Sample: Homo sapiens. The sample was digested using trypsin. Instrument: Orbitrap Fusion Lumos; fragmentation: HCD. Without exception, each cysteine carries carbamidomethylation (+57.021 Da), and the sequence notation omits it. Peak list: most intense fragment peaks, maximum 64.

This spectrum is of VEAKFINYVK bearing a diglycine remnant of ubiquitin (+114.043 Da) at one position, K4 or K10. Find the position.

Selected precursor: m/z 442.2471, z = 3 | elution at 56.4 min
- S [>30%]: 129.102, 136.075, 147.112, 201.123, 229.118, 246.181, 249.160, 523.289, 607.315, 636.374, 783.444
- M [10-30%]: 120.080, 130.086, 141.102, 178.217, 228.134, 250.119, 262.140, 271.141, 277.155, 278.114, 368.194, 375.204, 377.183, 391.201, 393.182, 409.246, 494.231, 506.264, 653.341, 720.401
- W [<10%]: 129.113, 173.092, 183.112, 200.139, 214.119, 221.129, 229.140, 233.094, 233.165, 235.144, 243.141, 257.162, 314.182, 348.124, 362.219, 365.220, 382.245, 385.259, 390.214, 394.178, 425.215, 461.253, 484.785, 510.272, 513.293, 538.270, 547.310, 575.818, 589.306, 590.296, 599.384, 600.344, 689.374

Modification site K4, peptide VEAK[GG]FINYVK. The evidence from y1 at 147.112, y2 at 246.181 and y6 at 783.444 fits K4 and not K10.

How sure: 99%
Peak labels: 120.080 imm F, 129.102 y1-H2O, 130.086 y1-NH3, 136.075 imm Y, 147.112 y1, 200.139 IN-CO internal, 201.123 a2, 228.134 IN internal, 229.118 b2, 246.181 y2, 250.119 NY-CO internal, 278.114 NY internal, 314.182 AK[GG] internal, 362.219 K[GG]F-CO internal, 375.204 FIN internal, 377.183 NYV internal, 390.214 K[GG]F internal, 391.201 INY internal, 409.246 y3, 461.253 AK[GG]F internal, 506.264 y4-NH3, 513.293 y7++, 523.289 y4, 538.270 FINY internal, 590.296 EAK[GG]F internal, 636.374 y5, 689.374 b5, 783.444 y6